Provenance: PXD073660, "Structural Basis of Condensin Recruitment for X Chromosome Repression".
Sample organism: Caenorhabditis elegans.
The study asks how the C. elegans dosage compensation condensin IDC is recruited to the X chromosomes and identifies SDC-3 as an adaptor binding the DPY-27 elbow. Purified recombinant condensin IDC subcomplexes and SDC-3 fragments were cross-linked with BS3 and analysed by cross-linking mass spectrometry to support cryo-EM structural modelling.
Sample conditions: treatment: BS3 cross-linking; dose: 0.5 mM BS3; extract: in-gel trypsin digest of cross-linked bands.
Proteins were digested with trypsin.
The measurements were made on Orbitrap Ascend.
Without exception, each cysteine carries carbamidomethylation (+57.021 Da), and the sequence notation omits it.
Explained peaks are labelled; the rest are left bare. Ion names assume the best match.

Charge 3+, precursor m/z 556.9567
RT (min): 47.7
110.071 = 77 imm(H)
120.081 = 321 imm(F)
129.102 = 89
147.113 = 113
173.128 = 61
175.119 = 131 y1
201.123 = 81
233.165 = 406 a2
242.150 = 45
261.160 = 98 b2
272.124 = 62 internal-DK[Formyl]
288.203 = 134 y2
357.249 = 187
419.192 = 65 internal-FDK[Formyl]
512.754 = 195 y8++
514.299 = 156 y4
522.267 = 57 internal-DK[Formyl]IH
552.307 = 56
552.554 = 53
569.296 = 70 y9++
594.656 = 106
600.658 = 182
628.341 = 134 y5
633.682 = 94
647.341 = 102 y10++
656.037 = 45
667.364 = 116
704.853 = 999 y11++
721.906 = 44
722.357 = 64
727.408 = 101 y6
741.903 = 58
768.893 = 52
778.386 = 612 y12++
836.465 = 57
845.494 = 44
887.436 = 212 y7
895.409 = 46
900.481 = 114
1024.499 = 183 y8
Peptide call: LFDK[Formyl]IHCVNPEIR
Assignment confidence: 0.90
Formula: C74H117N21O21S | Matched intensity: 71% | Bond coverage: 11 of 12 | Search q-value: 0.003 | Organism: Caenorhabditis elegans